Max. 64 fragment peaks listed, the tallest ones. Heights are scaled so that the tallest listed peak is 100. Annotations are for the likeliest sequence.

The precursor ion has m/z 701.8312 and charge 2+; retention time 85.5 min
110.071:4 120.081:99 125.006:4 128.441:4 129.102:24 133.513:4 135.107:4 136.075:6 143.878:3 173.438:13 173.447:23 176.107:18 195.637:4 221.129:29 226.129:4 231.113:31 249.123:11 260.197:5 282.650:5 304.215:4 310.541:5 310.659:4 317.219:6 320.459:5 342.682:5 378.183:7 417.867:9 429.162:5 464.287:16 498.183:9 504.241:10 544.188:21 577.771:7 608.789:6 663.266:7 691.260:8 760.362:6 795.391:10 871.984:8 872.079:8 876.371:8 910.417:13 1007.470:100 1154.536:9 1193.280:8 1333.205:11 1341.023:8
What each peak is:
ion	m/z
y2 +KL	260.20
y3 +G	317.22
y4 +F	464.29
y7 +TDD	795.39
y8 +D	910.42
y9 +P	1007.47
y9^2	504.24
y10 +F	1154.54
y10^2	577.77
b2 +FT	249.12
b2-H2O	231.11
b3-H2O	378.18
a2	221.13
int. PDTD	429.16
int. PDTDD	544.19
int. PDTDDF	691.26
imm(F)	120.08
Suggested sequence: FTFPDTDDFGKL, probability 99%
PTMs: none
Elemental formula: C66H91N13O21
Theoretical neutral mass: 1401.6452 Da
Intensity explained: 62%
Bonds covered: 7 of 11
Protein: Tetratricopeptide repeat protein 7A (TTC7A, Q9ULT0)
Position in protein: 56-67
Organism: Homo sapiens
Order not shown by the fragments: F1-T2, T6-D8, K11-L12

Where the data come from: Organism: Homo sapiens. Enzyme field: none; sample not digested. The mass spectrometer used for acquisition was Orbitrap Fusion.